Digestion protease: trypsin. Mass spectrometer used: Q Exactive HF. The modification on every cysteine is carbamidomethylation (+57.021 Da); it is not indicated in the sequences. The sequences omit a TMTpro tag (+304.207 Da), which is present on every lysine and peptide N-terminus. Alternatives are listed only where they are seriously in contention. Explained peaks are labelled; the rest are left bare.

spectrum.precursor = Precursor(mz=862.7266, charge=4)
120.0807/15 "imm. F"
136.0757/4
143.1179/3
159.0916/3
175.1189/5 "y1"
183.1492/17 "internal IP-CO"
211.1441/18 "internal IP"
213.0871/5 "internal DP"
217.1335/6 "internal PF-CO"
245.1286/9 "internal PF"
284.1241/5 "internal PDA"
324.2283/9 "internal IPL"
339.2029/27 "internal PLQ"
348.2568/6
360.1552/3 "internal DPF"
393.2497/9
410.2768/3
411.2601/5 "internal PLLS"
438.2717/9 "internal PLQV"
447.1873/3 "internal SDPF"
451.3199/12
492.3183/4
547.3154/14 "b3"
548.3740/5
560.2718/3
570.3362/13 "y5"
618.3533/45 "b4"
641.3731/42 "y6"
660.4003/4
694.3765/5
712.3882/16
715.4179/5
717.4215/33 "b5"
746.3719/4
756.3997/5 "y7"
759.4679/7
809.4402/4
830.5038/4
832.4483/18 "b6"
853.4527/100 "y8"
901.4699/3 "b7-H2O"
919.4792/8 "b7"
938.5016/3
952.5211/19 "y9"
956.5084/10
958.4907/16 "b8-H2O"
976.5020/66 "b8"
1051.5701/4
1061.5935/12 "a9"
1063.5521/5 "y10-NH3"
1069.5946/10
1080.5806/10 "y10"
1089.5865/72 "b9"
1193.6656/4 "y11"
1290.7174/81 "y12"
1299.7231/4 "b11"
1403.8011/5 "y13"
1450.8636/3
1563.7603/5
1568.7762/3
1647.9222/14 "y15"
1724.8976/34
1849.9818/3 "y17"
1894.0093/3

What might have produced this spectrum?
{"GGQAVDSGIPLLSVSDPFIPLQVPDAPGLQR": 0.99}

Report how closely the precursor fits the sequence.
m/z calculated: 862.7256. Resulting error: +1.1 ppm.

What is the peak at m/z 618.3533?
Identity of m/z 618.3533: b4 - the first 4 residues (GGQA), charge 1+.